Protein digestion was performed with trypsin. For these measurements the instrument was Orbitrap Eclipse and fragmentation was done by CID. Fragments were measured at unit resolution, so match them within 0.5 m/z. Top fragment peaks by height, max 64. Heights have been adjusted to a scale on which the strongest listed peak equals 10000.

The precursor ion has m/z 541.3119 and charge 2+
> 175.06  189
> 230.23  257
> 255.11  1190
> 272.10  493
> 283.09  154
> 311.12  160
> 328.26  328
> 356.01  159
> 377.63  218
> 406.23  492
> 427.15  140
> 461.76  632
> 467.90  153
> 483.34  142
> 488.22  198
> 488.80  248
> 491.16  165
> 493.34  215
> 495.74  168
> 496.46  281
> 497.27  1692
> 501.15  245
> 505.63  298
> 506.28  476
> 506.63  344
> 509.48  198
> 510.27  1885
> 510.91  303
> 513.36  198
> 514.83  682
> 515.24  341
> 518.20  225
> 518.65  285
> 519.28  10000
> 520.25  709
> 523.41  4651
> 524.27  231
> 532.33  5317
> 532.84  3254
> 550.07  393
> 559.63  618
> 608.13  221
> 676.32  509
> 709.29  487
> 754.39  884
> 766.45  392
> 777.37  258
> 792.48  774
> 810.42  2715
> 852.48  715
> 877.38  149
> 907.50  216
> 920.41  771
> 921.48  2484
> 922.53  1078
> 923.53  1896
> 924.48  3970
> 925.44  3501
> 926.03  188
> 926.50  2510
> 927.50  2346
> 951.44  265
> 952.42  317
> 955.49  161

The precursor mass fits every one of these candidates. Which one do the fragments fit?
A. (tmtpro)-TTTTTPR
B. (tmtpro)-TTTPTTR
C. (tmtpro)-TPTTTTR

A = (tmtpro)-TTTTTPR.

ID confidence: 95%
Fragment assignments:
ion	m/z
precursor-18^2+	532.33
b_5	810.42
y_2-17	255.11
b_5-18	792.48
y_6	676.32
y_2	272.10
b_1	406.23
b_4	709.29
b_3	608.13
b_6	907.50
y_1	175.06